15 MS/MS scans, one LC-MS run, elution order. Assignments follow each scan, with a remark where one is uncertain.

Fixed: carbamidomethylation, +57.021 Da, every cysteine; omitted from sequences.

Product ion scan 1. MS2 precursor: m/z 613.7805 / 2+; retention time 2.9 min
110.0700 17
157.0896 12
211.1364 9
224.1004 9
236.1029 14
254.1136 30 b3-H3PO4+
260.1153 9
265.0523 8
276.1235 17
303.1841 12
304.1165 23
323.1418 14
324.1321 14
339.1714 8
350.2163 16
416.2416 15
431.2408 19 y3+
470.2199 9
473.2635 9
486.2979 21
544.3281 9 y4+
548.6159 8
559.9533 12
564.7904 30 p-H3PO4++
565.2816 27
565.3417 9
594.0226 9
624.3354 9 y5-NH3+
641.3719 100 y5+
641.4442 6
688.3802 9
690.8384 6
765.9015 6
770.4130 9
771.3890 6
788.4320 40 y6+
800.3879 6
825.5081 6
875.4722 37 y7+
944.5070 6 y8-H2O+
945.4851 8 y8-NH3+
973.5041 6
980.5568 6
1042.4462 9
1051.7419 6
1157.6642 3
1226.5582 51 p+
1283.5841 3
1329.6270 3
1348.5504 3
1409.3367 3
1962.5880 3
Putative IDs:
* S(ph)PSSFPLQQR: 0.98
Molecular formula: C50H80N15O19P | Measured neutral mass: 1225.546 Da

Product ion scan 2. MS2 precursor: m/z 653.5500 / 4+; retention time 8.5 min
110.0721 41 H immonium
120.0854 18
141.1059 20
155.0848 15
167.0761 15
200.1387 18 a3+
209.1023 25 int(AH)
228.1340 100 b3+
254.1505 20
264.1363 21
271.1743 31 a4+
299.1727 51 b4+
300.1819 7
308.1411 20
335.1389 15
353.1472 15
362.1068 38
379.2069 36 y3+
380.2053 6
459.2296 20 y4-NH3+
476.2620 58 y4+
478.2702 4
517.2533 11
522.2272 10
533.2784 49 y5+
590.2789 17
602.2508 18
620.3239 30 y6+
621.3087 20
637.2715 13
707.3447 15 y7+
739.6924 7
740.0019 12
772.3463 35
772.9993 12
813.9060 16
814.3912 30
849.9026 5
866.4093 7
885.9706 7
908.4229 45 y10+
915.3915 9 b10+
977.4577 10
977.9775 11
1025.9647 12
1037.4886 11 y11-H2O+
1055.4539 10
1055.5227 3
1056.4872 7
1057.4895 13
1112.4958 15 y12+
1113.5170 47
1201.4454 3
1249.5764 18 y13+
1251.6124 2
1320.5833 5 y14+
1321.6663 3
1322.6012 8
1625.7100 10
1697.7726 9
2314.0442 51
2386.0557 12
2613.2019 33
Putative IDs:
* AGVAPPS(ph)PSAAPAHAHGFGGSSSGPGFR: 0.75
* AGVAPPSPS(ph)AAPAHAHGFGGSSSGPGFR: 0.15
Measured neutral mass: 2610.171 Da

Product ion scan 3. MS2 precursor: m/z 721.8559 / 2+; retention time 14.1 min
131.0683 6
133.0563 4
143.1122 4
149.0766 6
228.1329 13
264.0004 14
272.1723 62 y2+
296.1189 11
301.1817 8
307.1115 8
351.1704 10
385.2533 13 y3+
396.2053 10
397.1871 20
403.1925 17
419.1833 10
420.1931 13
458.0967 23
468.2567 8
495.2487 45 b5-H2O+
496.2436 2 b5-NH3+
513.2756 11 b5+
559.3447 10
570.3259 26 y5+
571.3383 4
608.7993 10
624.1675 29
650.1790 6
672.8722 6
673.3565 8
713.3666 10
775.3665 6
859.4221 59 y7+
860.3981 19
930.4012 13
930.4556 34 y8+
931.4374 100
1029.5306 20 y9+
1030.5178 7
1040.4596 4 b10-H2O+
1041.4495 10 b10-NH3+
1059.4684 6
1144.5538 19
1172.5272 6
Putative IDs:
* EGLNVACENALPR: 0.99
Molecular formula: C59H99N19O21S | Measured neutral mass: 1441.697 Da

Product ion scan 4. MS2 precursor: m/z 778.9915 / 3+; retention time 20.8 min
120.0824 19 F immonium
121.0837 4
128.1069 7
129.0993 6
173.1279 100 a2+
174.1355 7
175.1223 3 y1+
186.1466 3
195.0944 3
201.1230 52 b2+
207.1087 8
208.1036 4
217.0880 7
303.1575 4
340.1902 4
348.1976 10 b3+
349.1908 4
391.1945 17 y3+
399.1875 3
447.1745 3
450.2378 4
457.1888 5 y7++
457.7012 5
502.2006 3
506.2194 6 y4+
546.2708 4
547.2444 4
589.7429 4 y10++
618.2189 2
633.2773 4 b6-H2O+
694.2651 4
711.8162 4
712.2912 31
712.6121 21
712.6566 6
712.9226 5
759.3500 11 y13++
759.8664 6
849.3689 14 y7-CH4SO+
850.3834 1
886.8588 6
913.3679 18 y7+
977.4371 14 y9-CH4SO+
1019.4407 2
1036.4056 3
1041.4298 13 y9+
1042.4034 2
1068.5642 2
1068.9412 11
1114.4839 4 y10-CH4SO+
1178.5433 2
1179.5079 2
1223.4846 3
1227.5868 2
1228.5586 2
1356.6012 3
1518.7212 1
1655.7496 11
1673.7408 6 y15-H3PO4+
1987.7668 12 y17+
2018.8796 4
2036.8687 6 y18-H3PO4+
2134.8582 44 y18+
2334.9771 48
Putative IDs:
* TVFSESS(ph)PELHGAPM(ox)YDSER: 0.65
* TVFSES(ph)SPELHGAPM(ox)YDSER: 0.25
* TVFS(ph)ESSPELHGAPM(ox)YDSER: 0.05
Measured neutral mass: 2333.953 Da

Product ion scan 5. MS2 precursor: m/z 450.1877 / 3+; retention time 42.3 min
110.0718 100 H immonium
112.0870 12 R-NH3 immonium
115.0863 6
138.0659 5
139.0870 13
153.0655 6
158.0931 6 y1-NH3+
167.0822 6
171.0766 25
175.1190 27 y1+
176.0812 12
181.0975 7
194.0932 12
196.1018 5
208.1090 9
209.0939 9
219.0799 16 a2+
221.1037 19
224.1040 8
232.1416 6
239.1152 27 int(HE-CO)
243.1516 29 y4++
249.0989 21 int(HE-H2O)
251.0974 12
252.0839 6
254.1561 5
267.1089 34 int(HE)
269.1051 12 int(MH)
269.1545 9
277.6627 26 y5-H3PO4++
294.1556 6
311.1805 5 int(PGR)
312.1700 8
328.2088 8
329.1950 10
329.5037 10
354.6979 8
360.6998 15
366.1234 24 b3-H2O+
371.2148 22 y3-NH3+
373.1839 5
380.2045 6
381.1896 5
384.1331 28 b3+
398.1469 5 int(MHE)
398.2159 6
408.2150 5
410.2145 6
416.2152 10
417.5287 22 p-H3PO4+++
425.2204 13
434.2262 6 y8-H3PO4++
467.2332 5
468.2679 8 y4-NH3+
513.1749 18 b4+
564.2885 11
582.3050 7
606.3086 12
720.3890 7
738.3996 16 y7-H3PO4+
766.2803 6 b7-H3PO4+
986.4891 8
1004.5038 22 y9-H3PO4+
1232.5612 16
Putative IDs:
* DMHEPSS(ph)PGRR: 0.95
Molecular formula: C50H82N19O21PS | Measured neutral mass: 1347.541 Da

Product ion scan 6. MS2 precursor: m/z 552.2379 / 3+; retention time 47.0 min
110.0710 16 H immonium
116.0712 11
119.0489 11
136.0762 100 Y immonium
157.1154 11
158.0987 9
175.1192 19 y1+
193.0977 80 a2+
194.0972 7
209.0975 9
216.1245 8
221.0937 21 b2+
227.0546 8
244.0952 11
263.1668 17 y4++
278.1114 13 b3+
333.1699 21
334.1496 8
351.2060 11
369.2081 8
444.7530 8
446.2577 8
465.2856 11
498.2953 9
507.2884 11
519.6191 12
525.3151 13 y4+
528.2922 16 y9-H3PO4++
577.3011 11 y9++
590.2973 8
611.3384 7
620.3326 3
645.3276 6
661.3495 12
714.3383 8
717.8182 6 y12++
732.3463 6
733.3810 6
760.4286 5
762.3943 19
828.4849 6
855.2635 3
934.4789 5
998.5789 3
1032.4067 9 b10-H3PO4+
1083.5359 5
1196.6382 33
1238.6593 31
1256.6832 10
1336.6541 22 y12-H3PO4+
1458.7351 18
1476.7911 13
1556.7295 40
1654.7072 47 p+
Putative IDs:
* GYGGS(ph)PAHRS(ph)PPRR: 0.90
Molecular formula: C63H101N25O24P2 | Measured neutral mass: 1653.692 Da

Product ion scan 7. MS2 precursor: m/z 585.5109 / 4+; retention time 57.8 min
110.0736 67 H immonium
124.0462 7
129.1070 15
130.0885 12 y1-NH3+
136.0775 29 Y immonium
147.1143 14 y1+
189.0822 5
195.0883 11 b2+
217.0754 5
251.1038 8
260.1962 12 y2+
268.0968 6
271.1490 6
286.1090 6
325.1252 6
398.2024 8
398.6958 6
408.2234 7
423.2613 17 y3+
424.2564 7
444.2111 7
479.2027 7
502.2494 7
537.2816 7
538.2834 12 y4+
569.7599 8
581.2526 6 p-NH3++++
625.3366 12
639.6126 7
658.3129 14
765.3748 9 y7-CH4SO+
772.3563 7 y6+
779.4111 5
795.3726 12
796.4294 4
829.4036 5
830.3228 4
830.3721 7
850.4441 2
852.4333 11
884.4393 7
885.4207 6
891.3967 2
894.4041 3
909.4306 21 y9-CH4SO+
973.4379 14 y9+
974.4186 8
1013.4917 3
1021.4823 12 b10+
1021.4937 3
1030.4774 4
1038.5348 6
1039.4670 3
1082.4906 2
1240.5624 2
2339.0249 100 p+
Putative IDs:
* HGGRPESGKDESEGSGM(ox)SDYLK: 0.90
Molecular formula: C94H147N29O39S | Measured neutral mass: 2338.014 Da

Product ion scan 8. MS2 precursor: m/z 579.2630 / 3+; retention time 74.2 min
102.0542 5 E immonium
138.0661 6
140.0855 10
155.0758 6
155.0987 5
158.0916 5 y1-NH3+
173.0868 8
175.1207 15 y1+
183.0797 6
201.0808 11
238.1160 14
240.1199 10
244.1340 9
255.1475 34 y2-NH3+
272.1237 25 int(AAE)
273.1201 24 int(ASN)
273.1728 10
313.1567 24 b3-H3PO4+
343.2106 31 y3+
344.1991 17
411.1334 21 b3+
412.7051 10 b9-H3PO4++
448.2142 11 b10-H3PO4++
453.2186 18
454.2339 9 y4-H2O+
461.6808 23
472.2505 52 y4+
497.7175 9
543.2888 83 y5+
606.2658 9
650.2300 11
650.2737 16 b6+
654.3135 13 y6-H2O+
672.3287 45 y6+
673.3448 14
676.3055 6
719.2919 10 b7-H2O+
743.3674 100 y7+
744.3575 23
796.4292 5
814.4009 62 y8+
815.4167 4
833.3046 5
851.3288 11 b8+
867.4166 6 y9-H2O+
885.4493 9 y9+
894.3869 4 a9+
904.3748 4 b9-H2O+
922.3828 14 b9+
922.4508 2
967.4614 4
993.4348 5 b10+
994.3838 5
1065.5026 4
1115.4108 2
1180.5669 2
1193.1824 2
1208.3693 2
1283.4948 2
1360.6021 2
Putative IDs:
* SRS(ph)PAASNAAAEAEAPR: 0.85
* S(ph)RSPAASNAAAEAEAPR: 0.10
Molecular formula: C66H111N24O29P | Measured neutral mass: 1734.767 Da

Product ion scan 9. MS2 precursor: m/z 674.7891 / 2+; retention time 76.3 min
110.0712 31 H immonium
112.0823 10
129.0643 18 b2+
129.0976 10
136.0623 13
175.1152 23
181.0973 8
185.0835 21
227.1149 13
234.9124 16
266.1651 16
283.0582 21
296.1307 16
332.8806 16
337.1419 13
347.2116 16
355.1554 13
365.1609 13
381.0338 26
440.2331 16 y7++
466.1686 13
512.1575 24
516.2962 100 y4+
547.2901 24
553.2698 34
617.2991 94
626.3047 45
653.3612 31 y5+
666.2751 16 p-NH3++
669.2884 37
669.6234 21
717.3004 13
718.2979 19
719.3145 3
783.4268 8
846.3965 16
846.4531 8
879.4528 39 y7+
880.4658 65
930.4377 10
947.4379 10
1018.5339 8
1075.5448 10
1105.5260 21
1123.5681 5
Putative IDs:
* GASSS(ph)PEHPLMR: 0.65
* GAS(ph)SSPEHPLMR: 0.15
* GASS(ph)SPEHPLMR: 0.10
Measured neutral mass: 1347.564 Da

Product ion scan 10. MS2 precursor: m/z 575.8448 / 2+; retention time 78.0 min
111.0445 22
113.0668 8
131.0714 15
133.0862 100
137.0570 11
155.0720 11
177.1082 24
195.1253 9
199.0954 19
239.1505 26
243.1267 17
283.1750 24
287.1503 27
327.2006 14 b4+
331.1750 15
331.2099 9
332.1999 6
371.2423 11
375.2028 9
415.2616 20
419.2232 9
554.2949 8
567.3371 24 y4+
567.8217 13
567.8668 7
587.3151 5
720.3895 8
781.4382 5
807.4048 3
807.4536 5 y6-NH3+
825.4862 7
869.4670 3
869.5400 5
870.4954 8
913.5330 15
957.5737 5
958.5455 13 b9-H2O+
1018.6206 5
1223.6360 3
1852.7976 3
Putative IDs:
* AAAIEKVHRR: 0.60
Measured neutral mass: 1149.675 Da

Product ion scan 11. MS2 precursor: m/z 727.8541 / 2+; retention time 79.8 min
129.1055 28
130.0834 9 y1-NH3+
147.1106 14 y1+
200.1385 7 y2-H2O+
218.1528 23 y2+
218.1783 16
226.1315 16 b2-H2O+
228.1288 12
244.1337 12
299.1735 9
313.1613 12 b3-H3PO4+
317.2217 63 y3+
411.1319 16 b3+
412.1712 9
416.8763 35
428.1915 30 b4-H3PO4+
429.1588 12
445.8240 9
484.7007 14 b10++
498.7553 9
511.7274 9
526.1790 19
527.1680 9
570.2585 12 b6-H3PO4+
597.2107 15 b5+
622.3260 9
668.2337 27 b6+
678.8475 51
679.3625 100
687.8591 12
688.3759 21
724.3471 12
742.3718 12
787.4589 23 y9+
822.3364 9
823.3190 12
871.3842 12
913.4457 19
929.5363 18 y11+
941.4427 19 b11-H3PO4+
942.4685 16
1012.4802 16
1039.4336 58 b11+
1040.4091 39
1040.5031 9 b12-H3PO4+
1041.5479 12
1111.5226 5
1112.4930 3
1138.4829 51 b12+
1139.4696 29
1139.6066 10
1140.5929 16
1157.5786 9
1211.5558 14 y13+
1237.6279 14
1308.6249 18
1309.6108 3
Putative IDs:
* SRS(ph)DAAATAGAVVAK: 0.85
* S(ph)RSDAAATAGAVVAK: 0.15
Molecular formula: C56H100N19O24P | Measured neutral mass: 1453.694 Da

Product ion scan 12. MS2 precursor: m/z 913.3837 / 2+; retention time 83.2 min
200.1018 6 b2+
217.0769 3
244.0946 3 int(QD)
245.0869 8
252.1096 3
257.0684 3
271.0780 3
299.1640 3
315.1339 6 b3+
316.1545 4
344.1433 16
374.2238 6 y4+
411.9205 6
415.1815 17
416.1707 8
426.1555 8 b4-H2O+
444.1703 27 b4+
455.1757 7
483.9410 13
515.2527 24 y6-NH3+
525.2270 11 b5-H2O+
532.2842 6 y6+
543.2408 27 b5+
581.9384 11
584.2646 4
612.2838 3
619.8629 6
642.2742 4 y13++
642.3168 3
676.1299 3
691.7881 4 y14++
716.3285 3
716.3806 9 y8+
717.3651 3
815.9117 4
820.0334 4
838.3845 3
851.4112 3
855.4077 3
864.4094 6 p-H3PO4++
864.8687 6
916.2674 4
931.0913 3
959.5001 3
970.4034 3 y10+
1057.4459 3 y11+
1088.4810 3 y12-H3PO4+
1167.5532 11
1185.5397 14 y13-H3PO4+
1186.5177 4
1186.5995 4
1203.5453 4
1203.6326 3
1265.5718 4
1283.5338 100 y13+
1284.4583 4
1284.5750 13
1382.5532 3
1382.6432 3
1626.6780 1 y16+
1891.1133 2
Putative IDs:
* AQDEVPESSS(ph)PSSAAAGR: 0.70
* AQDEVPESS(ph)SPSSAAAGR: 0.25
Measured neutral mass: 1824.753 Da

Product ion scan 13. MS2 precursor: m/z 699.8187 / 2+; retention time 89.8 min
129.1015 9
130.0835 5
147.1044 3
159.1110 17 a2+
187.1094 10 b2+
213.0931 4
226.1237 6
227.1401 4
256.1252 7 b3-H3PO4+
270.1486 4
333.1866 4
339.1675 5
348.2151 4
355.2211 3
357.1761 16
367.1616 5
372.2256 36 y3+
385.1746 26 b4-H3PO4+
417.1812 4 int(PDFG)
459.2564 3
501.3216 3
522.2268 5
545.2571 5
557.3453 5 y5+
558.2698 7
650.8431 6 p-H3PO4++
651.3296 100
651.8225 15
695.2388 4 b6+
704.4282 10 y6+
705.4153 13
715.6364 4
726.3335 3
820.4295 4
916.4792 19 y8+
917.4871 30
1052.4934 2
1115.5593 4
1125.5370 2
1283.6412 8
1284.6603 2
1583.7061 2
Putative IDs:
* SVS(ph)EPDFGKPQK: 0.85
* S(ph)VSEPDFGKPQK: 0.15
Molecular formula: C58H92N15O23P | Measured neutral mass: 1397.623 Da

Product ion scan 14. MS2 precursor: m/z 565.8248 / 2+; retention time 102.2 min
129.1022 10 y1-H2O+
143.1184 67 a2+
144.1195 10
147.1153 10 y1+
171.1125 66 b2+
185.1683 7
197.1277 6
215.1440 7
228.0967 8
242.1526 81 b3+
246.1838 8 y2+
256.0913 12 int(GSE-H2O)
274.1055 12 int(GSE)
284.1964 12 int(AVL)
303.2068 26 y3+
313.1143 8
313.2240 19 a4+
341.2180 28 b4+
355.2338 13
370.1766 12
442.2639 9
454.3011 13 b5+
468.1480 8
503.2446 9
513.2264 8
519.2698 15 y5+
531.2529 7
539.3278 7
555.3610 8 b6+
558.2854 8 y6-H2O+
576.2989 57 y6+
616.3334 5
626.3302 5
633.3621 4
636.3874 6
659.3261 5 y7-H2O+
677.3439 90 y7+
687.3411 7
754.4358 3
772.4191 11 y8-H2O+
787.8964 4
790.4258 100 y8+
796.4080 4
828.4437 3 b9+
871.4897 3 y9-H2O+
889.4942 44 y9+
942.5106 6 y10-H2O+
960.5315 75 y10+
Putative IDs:
* AVAVLTGSEGVK: 0.99
Molecular formula: C49H87N13O17 | Measured neutral mass: 1129.635 Da

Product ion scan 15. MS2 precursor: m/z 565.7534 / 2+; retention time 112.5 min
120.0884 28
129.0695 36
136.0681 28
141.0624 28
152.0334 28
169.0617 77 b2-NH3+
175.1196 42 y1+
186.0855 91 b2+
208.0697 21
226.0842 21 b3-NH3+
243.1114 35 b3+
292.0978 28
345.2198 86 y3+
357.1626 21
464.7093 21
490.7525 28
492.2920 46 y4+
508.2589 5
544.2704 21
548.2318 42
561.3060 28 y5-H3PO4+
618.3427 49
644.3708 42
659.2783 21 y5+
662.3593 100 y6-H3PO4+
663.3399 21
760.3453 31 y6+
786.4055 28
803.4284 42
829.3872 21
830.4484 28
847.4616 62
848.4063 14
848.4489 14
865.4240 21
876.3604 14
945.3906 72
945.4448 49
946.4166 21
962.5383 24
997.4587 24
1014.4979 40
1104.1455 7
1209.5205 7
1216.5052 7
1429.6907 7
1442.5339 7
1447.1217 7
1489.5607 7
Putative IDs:
* GQGQTS(ph)FGLR: 0.95
Molecular formula: C44H72N15O18P | Measured neutral mass: 1129.492 Da

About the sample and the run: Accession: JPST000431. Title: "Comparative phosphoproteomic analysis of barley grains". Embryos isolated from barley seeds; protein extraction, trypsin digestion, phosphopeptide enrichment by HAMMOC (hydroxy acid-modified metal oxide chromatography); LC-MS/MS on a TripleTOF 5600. Experimental condition: organism: Hordeum vulgare; material: seed embryo; extract: phosphopeptide enrichment (HAMMOC). Digestion enzyme: trypsin. The data come from TripleTOF 5600.